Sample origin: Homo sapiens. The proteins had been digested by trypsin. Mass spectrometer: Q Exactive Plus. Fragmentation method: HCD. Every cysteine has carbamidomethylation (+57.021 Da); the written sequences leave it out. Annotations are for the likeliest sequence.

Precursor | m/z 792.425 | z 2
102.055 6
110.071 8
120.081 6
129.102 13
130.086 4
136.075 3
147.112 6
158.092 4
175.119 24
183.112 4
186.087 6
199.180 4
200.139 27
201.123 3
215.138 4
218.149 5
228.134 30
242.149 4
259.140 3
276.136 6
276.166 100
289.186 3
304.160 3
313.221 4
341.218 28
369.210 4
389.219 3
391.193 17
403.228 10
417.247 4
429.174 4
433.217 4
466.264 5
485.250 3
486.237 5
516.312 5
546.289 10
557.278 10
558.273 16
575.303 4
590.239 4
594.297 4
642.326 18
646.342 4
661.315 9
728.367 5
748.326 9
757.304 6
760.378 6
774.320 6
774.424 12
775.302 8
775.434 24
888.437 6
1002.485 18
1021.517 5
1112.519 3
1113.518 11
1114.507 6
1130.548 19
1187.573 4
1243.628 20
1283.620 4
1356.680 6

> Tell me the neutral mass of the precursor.
In daltons, 1582.835, from (m/z − 1.00728) × 2.

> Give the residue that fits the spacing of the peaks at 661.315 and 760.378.
The separation is 99.063, consistent with valine (V) at residue mass 99.068.

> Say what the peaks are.
102.06 → Imm-E
158.09 → y1-NH3
175.12 → y1
200.14 → a2
228.13 → b2
304.16 → y2
313.22 → a3
341.22 → b3
417.25 → y3
546.29 → y4
661.32 → y5
760.38 → y6
888.44 → y7
1002.49 → y8
1113.52 → y9-NH3
1130.55 → y9
1243.63 → y10

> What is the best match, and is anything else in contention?
NLLLQNQVDELER
How sure: high, 99%